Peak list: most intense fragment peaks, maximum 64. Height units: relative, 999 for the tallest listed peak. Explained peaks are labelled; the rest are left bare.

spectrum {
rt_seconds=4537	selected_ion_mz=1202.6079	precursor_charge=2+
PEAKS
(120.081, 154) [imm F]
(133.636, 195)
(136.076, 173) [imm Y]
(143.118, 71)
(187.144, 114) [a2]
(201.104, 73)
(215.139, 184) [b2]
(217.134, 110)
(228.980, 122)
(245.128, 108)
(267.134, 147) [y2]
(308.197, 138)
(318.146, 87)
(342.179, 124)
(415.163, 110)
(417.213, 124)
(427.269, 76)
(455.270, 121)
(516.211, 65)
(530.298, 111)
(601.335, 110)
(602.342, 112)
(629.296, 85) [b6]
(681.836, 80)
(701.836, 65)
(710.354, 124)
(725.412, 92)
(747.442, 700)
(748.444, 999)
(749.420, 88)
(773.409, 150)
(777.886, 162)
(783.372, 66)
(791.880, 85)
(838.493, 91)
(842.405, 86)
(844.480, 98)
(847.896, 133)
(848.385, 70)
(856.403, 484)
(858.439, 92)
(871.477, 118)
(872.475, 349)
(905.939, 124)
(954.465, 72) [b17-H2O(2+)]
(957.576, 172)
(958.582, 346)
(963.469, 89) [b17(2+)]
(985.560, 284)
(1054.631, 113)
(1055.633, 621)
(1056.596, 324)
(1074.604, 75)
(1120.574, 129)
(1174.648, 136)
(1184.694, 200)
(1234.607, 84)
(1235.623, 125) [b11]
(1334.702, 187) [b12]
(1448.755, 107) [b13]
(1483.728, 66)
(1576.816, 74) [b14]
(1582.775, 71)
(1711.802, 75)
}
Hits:
  LTPMGETLSK[Methyl]YVNQGYEVITF 35%

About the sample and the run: Sample details: organism: Metallosphaera javensis; material: whole cells; treatment: none (host monoculture). The protease here was trypsin. MS/MS on Orbitrap Exploris 480, fragmentation by HCD.